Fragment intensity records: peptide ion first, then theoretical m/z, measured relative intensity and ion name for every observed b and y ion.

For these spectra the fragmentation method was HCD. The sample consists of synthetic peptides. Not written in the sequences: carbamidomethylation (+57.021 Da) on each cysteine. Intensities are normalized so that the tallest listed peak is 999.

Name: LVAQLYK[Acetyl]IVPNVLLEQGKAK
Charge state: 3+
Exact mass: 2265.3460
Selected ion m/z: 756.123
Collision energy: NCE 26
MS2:
1408.852   110 = y13
1295.768   200 = y12
1196.700   999 = y11
1099.647   30 = y10
1077.138   30 = y19 2+
1070.661   110 = b9
1027.604   749 = y18 2+
992.086   250 = y17 2+
985.604   30 = y9
971.592   170 = b8
928.056   549 = y16 2+
886.536   200 = y8
871.514   929 = y15 2+
858.508   220 = b7
789.983   589 = y14 2+
773.452   180 = y7
704.930   290 = y13 2+
690.916   20 = b12 2+
688.403   80 = b6
660.367   100 = y6
648.388   300 = y12 2+
598.854   689 = y11 2+
531.325   70 = y5
525.340   150 = b5
443.771   20 = y8 2+
429.758   70 = b7 2+
412.255   170 = b4
403.266   20 = y4
284.197   150 = b3
218.150   20 = y2
213.160   450 = b2
$$$$

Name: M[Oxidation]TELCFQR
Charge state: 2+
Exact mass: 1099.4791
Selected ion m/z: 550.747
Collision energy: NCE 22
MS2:
953.451   228 = y7
926.375   57 = b7
852.403   942 = y6
798.316   29 = b6
723.361   970 = y5
651.248   86 = b5
610.277   999 = y4
491.217   228 = b4
450.246   457 = y3
426.705   29 = y6 2+
378.133   400 = b3
362.184   29 = y5 2+
305.642   57 = y4 2+
303.178   200 = y2
249.090   913 = b2
175.119   228 = y1
$$$$

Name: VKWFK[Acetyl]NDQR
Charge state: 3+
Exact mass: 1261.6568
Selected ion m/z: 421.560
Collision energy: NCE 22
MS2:
1035.501   30 = y7
849.421   70 = y6
731.424   60 = b5
702.353   100 = y5
582.301   999 = y8 2+
561.318   70 = b4
532.247   609 = y4
518.254   320 = y7 2+
480.751   40 = b7 2+
425.214   80 = y6 2+
423.237   50 = b6 2+
418.204   210 = y3
414.250   70 = b3
366.216   190 = b5 2+
351.680   210 = y5 2+
303.178   460 = y2
266.627   10 = y4 2+
228.171   150 = b2
175.119   50 = y1
$$$$

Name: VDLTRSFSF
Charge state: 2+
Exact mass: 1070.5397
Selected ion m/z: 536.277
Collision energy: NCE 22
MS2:
972.479   579 = y8
906.468   599 = b8
857.452   999 = y7
819.436   689 = b7
744.367   599 = y6
672.367   90 = b6
643.320   190 = y5
585.336   130 = b5
487.219   40 = y4
486.743   30 = y8 2+
453.738   230 = b8 2+
429.234   410 = b4
410.222   30 = b7 2+
400.187   40 = y3
328.187   160 = b3
253.118   779 = y2
215.103   739 = b2
166.086   699 = y1
$$$$

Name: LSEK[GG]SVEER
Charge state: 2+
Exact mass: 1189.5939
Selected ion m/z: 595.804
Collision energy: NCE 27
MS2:
1077.517   310 = y8
990.485   370 = y7
887.447   90 = b7
861.442   519 = y6
758.404   90 = b6
659.336   70 = b5
619.305   929 = y5
572.304   250 = b4
539.262   999 = y8 2+
532.273   220 = y4
495.746   539 = y7 2+
433.204   350 = y3
431.225   190 = y6 2+
304.162   360 = y2
201.123   140 = b2
175.119   120 = y1
$$$$

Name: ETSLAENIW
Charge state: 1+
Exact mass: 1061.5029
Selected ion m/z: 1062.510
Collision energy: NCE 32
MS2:
858.420   714 = b8
745.336   785 = b7
631.293   690 = b6
502.251   999 = b5
318.130   619 = b3
$$$$

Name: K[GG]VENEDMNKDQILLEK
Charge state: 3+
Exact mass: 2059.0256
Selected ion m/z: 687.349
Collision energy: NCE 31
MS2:
1558.717   40 = b12
1100.631   90 = y9
986.588   110 = y8
960.409   50 = b7
909.451   450 = y15 2+
859.917   999 = y14 2+
858.493   320 = y7
836.404   160 = b13 2+
829.369   200 = b6
795.396   240 = y13 2+
779.862   180 = b12 2+
743.466   120 = y6
738.374   80 = y12 2+
723.320   150 = b11 2+
714.342   90 = b5
673.853   120 = y11 2+
616.339   210 = y10 2+
615.408   90 = y5
550.819   40 = y9 2+
502.324   230 = y4
493.798   110 = y8 2+
471.256   160 = b3
389.239   330 = y3
342.214   180 = b2
276.155   260 = y2
147.113   320 = y1
$$$$

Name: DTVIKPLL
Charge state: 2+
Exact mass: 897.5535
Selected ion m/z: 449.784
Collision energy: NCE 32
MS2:
767.466   20 = b7
682.486   140 = y6
654.382   30 = b6
583.418   330 = y5
470.334   380 = y4
429.234   20 = b4
342.239   999 = y3
341.747   20 = y6 2+
316.150   60 = b3
279.168   20 = b5 2+
245.186   70 = y2
217.082   300 = b2
132.102   130 = y1
$$$$

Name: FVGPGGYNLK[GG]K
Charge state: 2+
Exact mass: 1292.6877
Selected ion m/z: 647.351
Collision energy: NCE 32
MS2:
1146.627   30 = y10
1047.558   729 = y9
990.537   280 = y8
905.452   10 = b9
893.484   539 = y7
836.462   280 = y6
779.441   200 = y5
616.378   270 = y4
574.298   40 = b10 2+
573.817   40 = y10 2+
524.283   609 = y9 2+
502.335   190 = y3
495.772   999 = y8 2+
458.240   20 = b5
447.246   20 = y7 2+
418.735   20 = y6 2+
389.251   340 = y2
304.166   110 = b3
247.144   250 = b2
147.113   60 = y1
$$$$

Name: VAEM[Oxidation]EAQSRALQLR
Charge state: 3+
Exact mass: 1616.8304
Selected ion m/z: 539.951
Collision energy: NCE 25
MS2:
759.888   704 = y13 2+
724.370   999 = y12 2+
659.848   409 = y11 2+
586.331   272 = y10 2+
521.809   182 = y9 2+
486.291   91 = y8 2+
422.262   68 = y7 2+
300.155   45 = b3
171.113   250 = b2
$$$$

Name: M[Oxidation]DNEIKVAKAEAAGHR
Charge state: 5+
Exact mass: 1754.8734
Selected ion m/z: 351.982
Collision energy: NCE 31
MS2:
910.485   30 = y9
839.448   30 = y8
711.353   450 = y7
694.348   30 = b13 2+
640.316   290 = y6
625.870   10 = y12 2+
623.311   30 = b11 2+
569.328   70 = y11 2+
511.274   689 = y5
506.155   40 = b4
505.281   210 = y10 2+
455.746   440 = y9 2+
440.236   749 = y4
420.228   300 = y8 2+
417.582   30 = y12 3+
379.888   120 = y11 3+
377.113   30 = b3
369.199   999 = y3
356.180   200 = y7 2+
337.189   230 = y10 3+
320.662   70 = y6 2+
312.178   220 = y2
304.167   190 = y9 3+
280.488   70 = y8 3+
263.070   60 = b2
256.140   230 = y5 2+
237.789   30 = y7 3+
220.622   250 = y4 2+
185.103   180 = y3 2+
175.119   719 = y1
156.593   260 = y2 2+
$$$$